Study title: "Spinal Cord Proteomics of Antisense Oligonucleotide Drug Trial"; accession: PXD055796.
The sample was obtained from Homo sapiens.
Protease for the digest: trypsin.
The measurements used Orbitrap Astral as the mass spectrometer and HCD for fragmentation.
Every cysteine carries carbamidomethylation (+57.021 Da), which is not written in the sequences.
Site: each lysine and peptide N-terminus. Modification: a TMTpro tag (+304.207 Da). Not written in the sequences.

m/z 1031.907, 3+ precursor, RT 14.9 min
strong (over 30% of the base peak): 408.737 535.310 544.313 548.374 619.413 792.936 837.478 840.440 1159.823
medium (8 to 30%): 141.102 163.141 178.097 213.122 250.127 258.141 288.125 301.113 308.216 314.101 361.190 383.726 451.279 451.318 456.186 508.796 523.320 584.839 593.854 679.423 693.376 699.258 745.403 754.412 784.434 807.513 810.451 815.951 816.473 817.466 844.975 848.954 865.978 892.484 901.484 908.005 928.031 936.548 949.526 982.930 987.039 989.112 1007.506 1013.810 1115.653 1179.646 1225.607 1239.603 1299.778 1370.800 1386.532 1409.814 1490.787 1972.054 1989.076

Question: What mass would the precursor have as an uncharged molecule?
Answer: Subtract 1.00728 from the m/z and multiply the result by 3: 3092.699 Da.

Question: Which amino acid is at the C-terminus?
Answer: Lysine (K)

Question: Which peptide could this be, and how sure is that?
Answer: LFNHLSAVSESIQALGWVAM(+15.99)APK
P(correct): 99%

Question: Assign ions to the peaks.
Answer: 451.318 = y1 | 548.374 = y2 | 619.413 = y3 | 383.726 = y4++ | 837.478 = y5 | 936.548 = y6 | 1179.646 = y8 | 679.423 = b3 | 816.473 = b4 | 408.737 = b4++ | 508.796 = b6++ | 544.313 = b7++ | 593.854 = b8++ | 745.403 = b11++ | 865.978 = b13++ | 901.484 = b14++ | 1972.054 = b16 | 1115.653 = y8-CH4SO | 1299.778 = y10-CH4SO | 1989.076 = y16-H2O | 535.310 = b7-H2O++ | 584.839 = b8-H2O++ | 693.376 = b10-NH3++ | 792.936 = b12-H2O++ | 892.484 = b14-H2O++ | 949.526 = b15-NH3++